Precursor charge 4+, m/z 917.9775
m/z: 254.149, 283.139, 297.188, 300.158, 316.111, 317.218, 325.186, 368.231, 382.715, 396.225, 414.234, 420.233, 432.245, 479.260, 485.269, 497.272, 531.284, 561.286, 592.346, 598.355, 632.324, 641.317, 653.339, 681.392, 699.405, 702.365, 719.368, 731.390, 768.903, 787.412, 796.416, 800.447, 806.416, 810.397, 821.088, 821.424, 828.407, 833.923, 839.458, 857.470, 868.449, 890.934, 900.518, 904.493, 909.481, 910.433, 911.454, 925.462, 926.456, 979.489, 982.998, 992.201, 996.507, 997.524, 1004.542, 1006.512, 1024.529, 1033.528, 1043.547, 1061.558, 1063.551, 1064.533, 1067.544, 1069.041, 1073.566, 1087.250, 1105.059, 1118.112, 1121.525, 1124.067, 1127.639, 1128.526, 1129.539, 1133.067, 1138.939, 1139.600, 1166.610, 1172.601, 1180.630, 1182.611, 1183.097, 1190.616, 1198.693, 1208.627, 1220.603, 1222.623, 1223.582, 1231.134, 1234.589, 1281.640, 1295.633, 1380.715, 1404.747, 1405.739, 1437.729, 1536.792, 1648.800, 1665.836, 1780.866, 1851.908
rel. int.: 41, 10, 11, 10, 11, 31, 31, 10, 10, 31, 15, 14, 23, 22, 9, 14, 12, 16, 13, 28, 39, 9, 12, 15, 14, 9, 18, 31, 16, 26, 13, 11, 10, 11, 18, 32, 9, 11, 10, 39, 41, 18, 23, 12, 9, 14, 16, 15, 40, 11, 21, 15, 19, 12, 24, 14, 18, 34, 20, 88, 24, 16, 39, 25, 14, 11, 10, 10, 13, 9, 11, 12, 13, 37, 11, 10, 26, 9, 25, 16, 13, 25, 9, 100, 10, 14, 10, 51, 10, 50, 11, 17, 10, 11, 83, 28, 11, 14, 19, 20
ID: K(+57.02)LDALTTGFGFPVGAATLADEVGVDVAQHVAEDLGK (0.50) or (+57.02)-KLDALTTGFGFPVGAATLADEVGVDVAQHVAEDLGK (0.10) or KLD(+57.02)ALTTGFGFPVGAATLADEVGVDVAQHVAEDLGK (0.10)
Peak identities, assuming the first:
317.218: y(3)+
432.245: y(4)+
561.286: y(5)+
632.324: y(6)+
731.390: y(7)+
868.449: y(8)+
996.507: y(9)+
1067.544: y(10)+
1166.610: y(11)+
1281.640: y(12)+
641.317: y(12)++
1380.715: y(13)+
1437.729: y(14)+
719.368: y(14)++
1536.792: y(15)+
768.903: y(15)++
1665.836: y(16)+
1780.866: y(17)+
890.934: y(17)++
1851.908: y(18)+
926.456: y(18)++
982.998: y(19)++
1033.528: y(20)++
1069.041: y(21)++
1133.067: y(23)++
1182.611: y(24)++
1231.134: y(25)++
821.088: y(25)+++
414.234: b(3)+
485.269: b(4)+
598.355: b(5)+
699.405: b(6)+
800.447: b(7)+
857.470: b(8)+
1004.542: b(9)+
1061.558: b(10)+
531.284: b(10)++
1208.627: b(11)+
653.339: b(12)++
1404.747: b(13)+
909.481: b(18)++
979.489: y(9)-NH3+
1648.800: y(16)-NH3+
1124.067: y(23)-H2O++
1222.623: y(25)-NH3++
396.225: b(3)-H2O+
681.392: b(6)-H2O+
839.458: b(8)-H2O+
420.233: b(8)-H2O++
1043.547: b(10)-H2O+
1190.616: b(11)-H2O+
1180.630: a(11)+
254.149: internal-PVG
316.111: internal-ADE
325.186: internal-PVGA
497.272: internal-PVGAAT
821.424: y(25)+++ isotope
1405.739: b(13)+ isotope

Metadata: Organism of origin: Mus musculus. Sample conditions: genotype: wild type. For digestion, trypsin was used. Instrument: Q Exactive Plus, HCD.